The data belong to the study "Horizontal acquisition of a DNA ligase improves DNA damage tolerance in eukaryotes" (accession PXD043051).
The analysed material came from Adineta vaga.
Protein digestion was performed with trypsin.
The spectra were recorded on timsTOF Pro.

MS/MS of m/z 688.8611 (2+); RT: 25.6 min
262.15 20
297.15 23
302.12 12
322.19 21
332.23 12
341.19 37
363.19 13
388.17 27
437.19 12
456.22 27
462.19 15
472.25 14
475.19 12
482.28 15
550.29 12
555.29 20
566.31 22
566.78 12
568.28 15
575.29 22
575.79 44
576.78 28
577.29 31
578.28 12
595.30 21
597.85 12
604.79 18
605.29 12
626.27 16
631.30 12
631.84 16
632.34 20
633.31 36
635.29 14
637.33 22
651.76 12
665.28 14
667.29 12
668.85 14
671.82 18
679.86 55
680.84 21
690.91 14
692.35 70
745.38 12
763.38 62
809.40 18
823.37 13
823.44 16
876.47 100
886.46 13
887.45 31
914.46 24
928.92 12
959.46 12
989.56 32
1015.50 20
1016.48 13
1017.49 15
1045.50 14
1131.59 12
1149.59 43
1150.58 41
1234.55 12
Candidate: NIC[Carbamidomethyl]ILAHVDHGK, probability 99%
Modifications: carbamidomethylation on C3
Formula: C59H97N19O17S
Theoretical neutral mass: 1375.7031 Da
Mass error: +3.3 ppm
Share of listed intensity explained: 41%
Backbone bonds with an ion: 9 of 11
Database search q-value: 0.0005
Precursor neutral mass: 1375.708 Da
Order not shown by the fragments: H10-K12
Fragment assignments:
  341.19 y3 +HGK
  456.22 y4 +D
  555.29 y5 +V
  692.35 y6 +H
  763.38 y7 +A
  876.47 y8 +L
  989.56 y9 +I
  1149.59 y10 +C[Carbamidomethyl]
  575.29 y10 2+
  631.84 y11 2+ +I
  388.17 b3 +NIC[Carbamidomethyl]
  745.38 y7-H2O
  1131.59 y10-H2O
  566.78 y10-NH3 2+
  679.86 p-H2O 2+
  322.19 int. LAH
  632.34 y11 2+ M+1